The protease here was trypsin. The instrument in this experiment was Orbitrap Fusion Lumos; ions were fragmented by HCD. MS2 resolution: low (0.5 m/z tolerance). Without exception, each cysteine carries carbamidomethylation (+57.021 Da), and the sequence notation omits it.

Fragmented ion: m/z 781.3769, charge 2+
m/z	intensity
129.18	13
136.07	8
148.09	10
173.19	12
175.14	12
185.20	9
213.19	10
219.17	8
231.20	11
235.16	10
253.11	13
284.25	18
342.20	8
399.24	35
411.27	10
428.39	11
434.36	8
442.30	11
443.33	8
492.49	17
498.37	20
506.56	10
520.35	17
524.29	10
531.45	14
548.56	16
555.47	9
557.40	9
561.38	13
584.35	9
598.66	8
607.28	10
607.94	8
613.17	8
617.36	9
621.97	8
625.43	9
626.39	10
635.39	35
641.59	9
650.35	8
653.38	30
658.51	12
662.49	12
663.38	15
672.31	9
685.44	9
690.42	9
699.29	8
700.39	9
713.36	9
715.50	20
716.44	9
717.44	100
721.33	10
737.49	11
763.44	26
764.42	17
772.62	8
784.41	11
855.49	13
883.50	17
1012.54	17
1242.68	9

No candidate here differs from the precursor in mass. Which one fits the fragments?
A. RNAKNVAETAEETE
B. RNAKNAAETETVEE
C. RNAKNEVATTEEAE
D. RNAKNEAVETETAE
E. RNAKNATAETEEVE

RNAKNEAVETETAE (D). For the b and y ions, the match counts are 6 for A, 5 for B, 10 for C, 14 for D and 4 for E.

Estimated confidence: secure
Ions assigned: 148.09 [y1]; 219.17 [y2]; 342.20 [b3]; 584.35 [b5]; 713.36 [b6]; 784.41 [b7]; 883.50 [b8]; 1012.54 [b9]; 1242.68 [b11]; 253.11 [b2-18]; 129.18 [a1]; 685.44 [a6]; 442.30 [a4 or b8(2+)]; 772.62 [precursor-18(2+)]